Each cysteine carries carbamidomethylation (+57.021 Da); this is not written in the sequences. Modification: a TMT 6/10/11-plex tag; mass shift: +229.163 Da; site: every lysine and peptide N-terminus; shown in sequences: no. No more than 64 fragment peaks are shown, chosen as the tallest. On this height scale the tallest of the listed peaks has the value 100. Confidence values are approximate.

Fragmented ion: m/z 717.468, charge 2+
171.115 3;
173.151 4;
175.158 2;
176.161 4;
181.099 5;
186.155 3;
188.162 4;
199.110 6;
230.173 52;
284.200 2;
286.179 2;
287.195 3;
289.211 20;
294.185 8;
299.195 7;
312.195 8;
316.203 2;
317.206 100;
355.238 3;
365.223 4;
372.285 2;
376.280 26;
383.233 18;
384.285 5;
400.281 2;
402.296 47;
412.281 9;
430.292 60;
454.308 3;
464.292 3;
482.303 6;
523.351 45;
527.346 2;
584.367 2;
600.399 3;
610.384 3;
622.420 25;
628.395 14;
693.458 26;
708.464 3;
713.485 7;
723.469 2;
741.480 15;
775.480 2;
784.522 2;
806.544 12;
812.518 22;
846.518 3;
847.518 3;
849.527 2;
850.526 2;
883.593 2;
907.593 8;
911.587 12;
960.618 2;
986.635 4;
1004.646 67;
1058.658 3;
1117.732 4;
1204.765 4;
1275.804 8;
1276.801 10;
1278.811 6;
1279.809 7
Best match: SIPTLAVFK
Est. probability: 99%
Elemental formula: C63[13C]8H118N12[15N]2O16 | Bond coverage: 8 of 8 | Source protein: Thioredoxin (Dhaf_3584, B8FQR4) | Cleavage: one end was not made by the enzyme | Residues whose order the peaks leave open: none
Marked peaks:
171.115 int(AV)
181.099 int(PT-H2O)
199.110 int(PT)
230.173 cleaved tag
284.200 int(LAV)
286.179 int(TLA)
289.211 a1
294.185 int(IPT-H2O)
312.195 int(IPT)
317.206 b1
376.280 y1
383.233 int(PTLA)
402.296 a2
412.281 b2-H2O
430.292 b2
482.303 int(PTLAV)
523.351 y2
527.346 b3
600.399 a4
610.384 b4-H2O
622.420 y3
628.395 b4
693.458 y4
708.464 precursor-H2O²⁺
713.485 a5
723.469 b5-H2O
741.480 b5
784.522 a6
806.544 y5
812.518 b6
883.593 a7
907.593 y6
911.587 b7
986.635 y7-H2O
1004.646 y7
1058.658 b8
1117.732 y8

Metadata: Derived from Desulfitobacterium hafniense DCB-2. Sample details: strain: DCB-2; material: cells; extract: OFF-Gel peptide fraction; fraction: 12. Proteolysis: trypsin. Setup: Orbitrap Fusion Lumos, HCD.